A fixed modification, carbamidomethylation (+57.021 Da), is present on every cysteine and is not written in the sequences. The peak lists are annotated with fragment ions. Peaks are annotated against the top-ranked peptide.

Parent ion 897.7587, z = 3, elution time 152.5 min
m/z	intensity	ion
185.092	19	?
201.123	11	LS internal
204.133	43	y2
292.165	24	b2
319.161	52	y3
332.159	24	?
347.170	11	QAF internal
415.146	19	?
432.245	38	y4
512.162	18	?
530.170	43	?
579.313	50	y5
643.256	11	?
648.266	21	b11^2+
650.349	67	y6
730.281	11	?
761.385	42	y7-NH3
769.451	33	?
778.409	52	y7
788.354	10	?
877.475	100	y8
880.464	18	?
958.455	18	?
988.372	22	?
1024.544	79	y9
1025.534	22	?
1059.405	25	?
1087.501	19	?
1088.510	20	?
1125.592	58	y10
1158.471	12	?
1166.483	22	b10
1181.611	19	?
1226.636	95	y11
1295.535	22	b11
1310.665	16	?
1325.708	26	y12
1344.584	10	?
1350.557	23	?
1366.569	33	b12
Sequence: YKP[Oxidation]DSDDLSEEAVTTFVQAFLDGK, fair
Measured neutral mass: 2690.254 Da

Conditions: Sample: Mytilus edulis. Recorded for this sample: material: digestive gland mitochondria; extract: phosphoprotein enrichment; treatment: normoxic control. Enzyme used for proteolysis: trypsin. MS used: Q Exactive.